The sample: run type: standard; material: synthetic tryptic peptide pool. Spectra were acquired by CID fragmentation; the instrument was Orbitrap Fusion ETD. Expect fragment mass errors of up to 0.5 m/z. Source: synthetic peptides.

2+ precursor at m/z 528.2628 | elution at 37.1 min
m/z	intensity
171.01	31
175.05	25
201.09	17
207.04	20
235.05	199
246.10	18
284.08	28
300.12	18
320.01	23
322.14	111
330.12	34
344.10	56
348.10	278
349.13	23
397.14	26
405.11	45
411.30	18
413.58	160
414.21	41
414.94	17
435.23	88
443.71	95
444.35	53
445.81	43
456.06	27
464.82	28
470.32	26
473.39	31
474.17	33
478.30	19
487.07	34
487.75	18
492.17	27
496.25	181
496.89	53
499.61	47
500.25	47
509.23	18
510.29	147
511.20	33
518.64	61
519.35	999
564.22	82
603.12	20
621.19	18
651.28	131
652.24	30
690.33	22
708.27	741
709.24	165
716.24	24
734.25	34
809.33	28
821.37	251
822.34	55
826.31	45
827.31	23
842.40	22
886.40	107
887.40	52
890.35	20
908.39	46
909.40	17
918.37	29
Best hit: M[Oxidation]SLGSELFR
Confidence: very strong
Molecular formula: C45H74N12O15S
Monoisotopic mass: 1054.5117 Da
Matched intensity: 67%
Stretches of unproven order: none
Fragment ions: 519.35 -> p-H2O 2+; 708.27 -> y6; 348.10 -> b3; 821.37 -> y7; 235.05 -> b2; 709.24 -> y6 iso1; 651.28 -> y5; 322.14 -> y2; 435.23 -> y3; 564.22 -> y4; 822.34 -> y7 iso1; 908.39 -> y8; 405.11 -> b4; 734.25 -> b7; 330.12 -> b3-H2O; 474.17 -> b5-H2O; 652.24 -> y5 iso1; 492.17 -> b5; 175.05 -> y1; 716.24 -> b7-H2O; 320.01 -> a3; 690.33 -> y6-H2O; 890.35 -> y8-H2O; 603.12 -> b6-H2O; 207.04 -> a2; 621.19 -> b6; 909.40 -> y8 iso1